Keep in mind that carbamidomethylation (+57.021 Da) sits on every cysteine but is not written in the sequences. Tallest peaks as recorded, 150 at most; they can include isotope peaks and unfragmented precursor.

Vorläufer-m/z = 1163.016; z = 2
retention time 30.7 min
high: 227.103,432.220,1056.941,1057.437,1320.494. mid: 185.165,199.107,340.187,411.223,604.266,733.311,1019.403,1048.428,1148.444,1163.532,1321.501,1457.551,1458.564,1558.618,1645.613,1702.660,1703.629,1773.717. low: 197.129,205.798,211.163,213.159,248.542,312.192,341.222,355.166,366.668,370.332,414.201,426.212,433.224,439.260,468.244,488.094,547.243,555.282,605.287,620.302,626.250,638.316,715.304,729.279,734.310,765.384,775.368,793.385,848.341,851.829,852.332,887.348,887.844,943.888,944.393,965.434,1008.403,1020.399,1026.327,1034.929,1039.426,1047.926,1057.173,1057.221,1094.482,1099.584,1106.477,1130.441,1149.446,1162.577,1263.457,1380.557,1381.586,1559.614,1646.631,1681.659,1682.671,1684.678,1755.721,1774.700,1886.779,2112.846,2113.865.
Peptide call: IVPELAGSTHGDEGNDEGDGAER (very high)
Molecular formula: C93H145N29O41
Monoisotopic mass: 2324.0153 Da
Matched intensity: 83%
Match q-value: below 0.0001
Taxon: Leishmania mexicana
Observed mass: 2324.017 Da
Order not fixed by the main ion series: G14-N15, G20-R23
Marked peaks: 185.17 a2, 197.13 int. VP, 199.11 int. PE-CO, 213.16 b2, 227.10 int. PE, 340.19 int. PEL, 411.22 int. PELA, 432.22 y4, 433.22 y4 isotope, 439.26 b4, 468.24 int. PELAG, 547.24 y5, 604.27 y6, 715.30 y7-H2O, 729.28 y14 2+, 733.31 y7, 734.31 y7 isotope, 848.34 y8, 851.83 y17 2+, 852.33 y17 2+ isotope, 887.35 y18 2+, 887.84 y18 2+ isotope, 943.89 y19 2+, 944.39 y19 2+ isotope, 1008.40 y20 2+, 1019.40 y10, 1020.40 y10 isotope, 1047.93 y21-H2O 2+, 1048.43 y21-H2O 2+ isotope, 1056.94 y21 2+, 1057.44 y21 2+ isotope, 1106.48 y22 2+, 1130.44 y11-H2O, 1148.44 y11, 1149.45 y11 isotope, 1263.46 y12, 1320.49 y13, 1321.50 y13 isotope, 1457.55 y14, 1458.56 y14 isotope, 1558.62 y15, 1559.61 y15 isotope, 1645.61 y16, 1702.66 y17, 1773.72 y18, 1886.78 y19, 2112.85 y21, 2113.87 y21 isotope

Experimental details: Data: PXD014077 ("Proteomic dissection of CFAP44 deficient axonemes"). The sample was obtained from Leishmania mexicana MHOM/GT/2001/U1103. Conditions of this sample: strain: MHOM/GT/2001/U1103 Cas9 T7; material: flagellar skeletons (axonemes) of promastigotes; genotype: parental (Cas9 T7); extract: detergent- and salt-insoluble flagellar skeleton fraction. The protein sample was treated with trypsin for digestion. Fragmentation by HCD; spectra measured on Q Exactive.